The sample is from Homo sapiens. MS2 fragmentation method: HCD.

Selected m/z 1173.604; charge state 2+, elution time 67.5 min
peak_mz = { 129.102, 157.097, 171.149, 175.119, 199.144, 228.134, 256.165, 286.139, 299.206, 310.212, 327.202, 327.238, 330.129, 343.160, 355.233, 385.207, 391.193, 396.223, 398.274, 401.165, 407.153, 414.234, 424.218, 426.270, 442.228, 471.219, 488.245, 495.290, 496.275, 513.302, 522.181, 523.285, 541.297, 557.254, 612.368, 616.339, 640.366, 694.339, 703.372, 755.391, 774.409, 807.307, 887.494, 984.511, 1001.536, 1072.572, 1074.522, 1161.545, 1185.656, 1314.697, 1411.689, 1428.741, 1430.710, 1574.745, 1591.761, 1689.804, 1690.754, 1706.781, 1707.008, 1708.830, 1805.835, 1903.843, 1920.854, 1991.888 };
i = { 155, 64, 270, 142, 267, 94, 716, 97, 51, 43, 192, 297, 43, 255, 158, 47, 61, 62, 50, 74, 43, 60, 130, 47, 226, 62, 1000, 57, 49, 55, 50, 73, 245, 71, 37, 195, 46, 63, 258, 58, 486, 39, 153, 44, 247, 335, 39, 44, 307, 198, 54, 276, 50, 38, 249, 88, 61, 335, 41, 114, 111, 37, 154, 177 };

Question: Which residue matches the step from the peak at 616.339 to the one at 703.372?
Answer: The interval measures 87.033 and matches serine (S), residue mass 87.032.

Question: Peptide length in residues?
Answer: Residue count: 22.

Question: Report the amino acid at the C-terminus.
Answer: Arginine (R).

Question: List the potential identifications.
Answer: VVGVADVDYNELANIASKPSER
ID confidence: almost certain
Next best: none

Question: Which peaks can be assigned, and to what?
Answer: y1 175.119 | y3 391.193 | y4 488.245 | y5 616.339 | y6 703.372 | y7 774.409 | y8 887.494 | y9 1001.536 | y10 1072.572 | y11 1185.656 | y12 1314.697 | y13 1428.741 | y20²⁺ 1074.522 | b2 199.144 | b3 256.165 | b4 355.233 | b5 426.270 | b6 541.297 | b7 640.366 | b8 755.391 | b11 1161.545 | y4-NH3 471.219 | y9-NH3 984.511 | y15-NH3 1689.804 | b6-H2O 523.285 | a2 171.149 | a4 327.238 | a5 398.274 | a6 513.302 | a7 612.368 | internal VG-CO 129.102 | internal VG 157.097 | internal NI 228.134 | internal VAD 286.139 | internal VGVA 327.202 | internal DVD 330.129 | internal GVAD 343.160 | internal VADV 385.207 | internal ADVD 401.165 | internal YNE 407.153 | internal KPSE 442.228 | internal DYNE 522.181

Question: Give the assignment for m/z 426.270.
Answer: The identity of the m/z 426.270 peak is b5: the first 5 residues (VVGVA), charge 1+.